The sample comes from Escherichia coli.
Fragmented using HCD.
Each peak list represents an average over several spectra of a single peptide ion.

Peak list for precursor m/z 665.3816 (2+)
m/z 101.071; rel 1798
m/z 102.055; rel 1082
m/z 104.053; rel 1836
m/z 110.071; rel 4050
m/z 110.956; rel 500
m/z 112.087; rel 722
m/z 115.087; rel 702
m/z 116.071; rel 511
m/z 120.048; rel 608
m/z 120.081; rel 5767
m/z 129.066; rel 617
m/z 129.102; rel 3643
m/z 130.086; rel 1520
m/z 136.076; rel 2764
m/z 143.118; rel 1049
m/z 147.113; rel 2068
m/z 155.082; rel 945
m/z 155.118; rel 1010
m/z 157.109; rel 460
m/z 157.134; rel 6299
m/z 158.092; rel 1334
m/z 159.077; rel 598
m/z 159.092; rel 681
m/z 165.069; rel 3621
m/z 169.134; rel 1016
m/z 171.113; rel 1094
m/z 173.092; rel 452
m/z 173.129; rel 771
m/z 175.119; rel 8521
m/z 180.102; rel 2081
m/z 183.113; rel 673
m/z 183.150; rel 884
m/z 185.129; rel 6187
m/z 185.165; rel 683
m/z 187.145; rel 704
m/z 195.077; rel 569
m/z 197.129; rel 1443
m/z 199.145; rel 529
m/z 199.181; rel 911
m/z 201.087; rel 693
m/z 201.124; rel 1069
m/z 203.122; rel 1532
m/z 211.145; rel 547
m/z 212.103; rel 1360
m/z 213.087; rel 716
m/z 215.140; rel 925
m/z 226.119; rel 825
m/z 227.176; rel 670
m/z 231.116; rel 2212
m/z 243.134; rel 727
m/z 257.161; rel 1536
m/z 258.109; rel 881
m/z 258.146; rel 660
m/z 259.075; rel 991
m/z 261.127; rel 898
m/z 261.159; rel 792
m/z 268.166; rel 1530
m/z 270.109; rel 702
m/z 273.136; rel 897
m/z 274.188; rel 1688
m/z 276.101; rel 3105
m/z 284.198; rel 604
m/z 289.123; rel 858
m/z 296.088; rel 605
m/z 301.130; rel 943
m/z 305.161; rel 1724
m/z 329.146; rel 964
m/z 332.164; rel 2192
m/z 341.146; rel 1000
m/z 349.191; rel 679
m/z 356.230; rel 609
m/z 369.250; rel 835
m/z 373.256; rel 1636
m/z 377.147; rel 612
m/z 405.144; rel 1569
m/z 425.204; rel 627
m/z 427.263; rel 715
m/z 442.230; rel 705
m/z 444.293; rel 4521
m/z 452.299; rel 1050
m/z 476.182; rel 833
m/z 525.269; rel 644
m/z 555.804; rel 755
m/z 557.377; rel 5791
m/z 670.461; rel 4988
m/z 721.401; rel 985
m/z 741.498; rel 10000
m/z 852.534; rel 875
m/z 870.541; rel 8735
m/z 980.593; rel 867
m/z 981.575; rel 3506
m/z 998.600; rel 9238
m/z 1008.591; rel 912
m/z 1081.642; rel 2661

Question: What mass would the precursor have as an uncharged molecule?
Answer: Taking the proton mass 1.00728 off the m/z and then multiplying by 2 gives 1328.749 Da.

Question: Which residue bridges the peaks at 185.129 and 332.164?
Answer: It works out to 147.035, which fits methionine (M) with oxidation (residue mass 147.035).

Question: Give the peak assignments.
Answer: Q immonium 101.071 | E immonium 102.055 | M immonium 104.053 | R-NH3 immonium 112.087 | int(AV-CO) 143.118 | y1-H2O 157.109 | a2 157.134 | y1-NH3 158.092 | int(AV) 171.113 | int(EA-CO) 173.092 | y1 175.119 | b2 185.129 | int(VV) 199.145 | int(LL-CO) 199.181 | int(EA) 201.087 | int(LL) 227.176 | y2-NH3 257.161 | int(QE) 258.109 | int(LM(+15.99)) 261.127 | b3-CH4SO 268.166 | y2 274.188 | int(M(+15.99)Q) 276.101 | int(LAV) 284.198 | int(QEA) 329.146 | b3 332.164 | y3-NH3 356.230 | int(ALLA) 369.250 | y3 373.256 | int(M(+15.99)QE) 405.144 | y4-NH3 427.263 | int(QEAL) 442.230 | y4 444.293 | int(M(+15.99)QEA) 476.182 | b5-CH4SO 525.269 | y5 557.377 | y6 670.461 | y7 741.498 | y8-H2O 852.534 | y8 870.541 | y9-H2O 980.593 | y9-NH3 981.575 | y9 998.600 | y10-CH4SO 1081.642

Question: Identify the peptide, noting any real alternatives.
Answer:
  ALM(+15.99)QEALLAVVR: 0.99